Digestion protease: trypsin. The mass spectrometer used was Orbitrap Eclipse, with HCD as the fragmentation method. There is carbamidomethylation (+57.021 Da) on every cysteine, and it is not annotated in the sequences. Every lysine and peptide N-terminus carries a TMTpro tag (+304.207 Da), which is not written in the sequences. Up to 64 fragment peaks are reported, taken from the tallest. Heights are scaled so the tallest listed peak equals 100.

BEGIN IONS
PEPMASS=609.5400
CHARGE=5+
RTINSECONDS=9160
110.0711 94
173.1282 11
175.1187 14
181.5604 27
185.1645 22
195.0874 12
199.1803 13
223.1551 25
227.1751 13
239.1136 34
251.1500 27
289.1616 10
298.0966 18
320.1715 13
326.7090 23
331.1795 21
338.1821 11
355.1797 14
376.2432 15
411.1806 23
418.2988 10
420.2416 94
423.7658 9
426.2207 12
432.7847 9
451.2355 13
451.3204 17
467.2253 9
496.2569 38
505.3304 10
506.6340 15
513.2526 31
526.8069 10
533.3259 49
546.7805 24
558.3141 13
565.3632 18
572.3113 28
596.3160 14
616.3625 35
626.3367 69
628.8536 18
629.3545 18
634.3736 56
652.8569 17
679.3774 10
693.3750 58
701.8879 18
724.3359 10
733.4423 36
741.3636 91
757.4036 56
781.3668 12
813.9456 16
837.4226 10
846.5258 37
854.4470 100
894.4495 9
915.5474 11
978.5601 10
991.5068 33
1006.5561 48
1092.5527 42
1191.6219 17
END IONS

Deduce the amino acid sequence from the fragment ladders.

A precursor at m/z 609.5400 with charge 5+ means a neutral mass of 3042.664 Da.

y ladder, read from the C-terminal end, beginning with water plus a proton (19.018):
y1 175.1187: +156.1009 = R
y2 289.1616: +114.0429 = N
y3 426.2207: +137.0591 = H
y4 513.2526: +87.0319 = S
y5 626.3367: +113.0841 = L/I
y6 741.3636: +115.0269 = D
y7 854.4470: +113.0834 = L/I
y8 991.5068: +137.0598 = H
y9 1092.5527: +101.0459 = T
y10 1191.6219: +99.0692 = V
Subtracting the last y ion from MH+: 1852.05 = a gap, left open

b ions: N-terminus first, starting mass one proton (1.007):
b1 420.2416: +419.2343 = D with the terminal +304.21
b2 533.3259: +113.0843 = L/I
b3 634.3736: +101.0477 = T
b4 733.4423: +99.0687 = V
b5 846.5258: +113.0835 = L/I
b6 1006.5561: +160.0303 = C(+57.02)

b 1006.5561 plus y 1191.6219 differs from the neutral mass plus two protons by 846.50 = a gap, left open

So far the sequence reads DLTVLC[846.50]VTHLDLSHNR, with masses in place of the unread parts. Mass does not tell L from I, so L stands for either.

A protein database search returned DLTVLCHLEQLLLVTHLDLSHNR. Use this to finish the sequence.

Gap 846.50 -> HLEQLLL (846.496)
Peptide mass: 3042.661 Da (calculated).

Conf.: 0.99
Peaks accounted for:
| m/z | ion |
|---|---|
| 175.1187 | y1 |
| 289.1616 | y2 |
| 426.2207 | y3 |
| 513.2526 | y4 |
| 626.3367 | y5 |
| 741.3636 | y6 |
| 854.4470 | y7 |
| 991.5068 | y8 |
| 496.2569 | y8²⁺ |
| 1092.5527 | y9 |
| 546.7805 | y9²⁺ |
| 1191.6219 | y10 |
| 596.3160 | y10²⁺ |
| 652.8569 | y11²⁺ |
| 420.2416 | b1 |
| 533.3259 | b2 |
| 634.3736 | b3 |
| 733.4423 | b4 |
| 846.5258 | b5 |
| 1006.5561 | b6 |
| 572.3113 | b7²⁺ |
| 628.8536 | b8²⁺ |
| 693.3750 | b9²⁺ |
| 757.4036 | b10²⁺ |
| 813.9456 | b11²⁺ |
| 724.3359 | y6-NH3 |
| 837.4226 | y7-NH3 |
| 616.3625 | b3-H2O |
| 505.3304 | a2 |
| 978.5601 | a6 |
| 199.1803 | int. LL-CO |
| 223.1551 | int. HL-CO |
| 227.1751 | int. LL |
| 239.1136 | int. TH |
| 251.1500 | int. HL |
| 298.0966 | int. CH |
| 320.1715 | int. VTH-H2O |
| 338.1821 | int. VTH |
| 411.1806 | int. LCH |
| 467.2253 | int. THLD |
| 110.0711 | imm. H |
| 629.3545 | b8²⁺+i |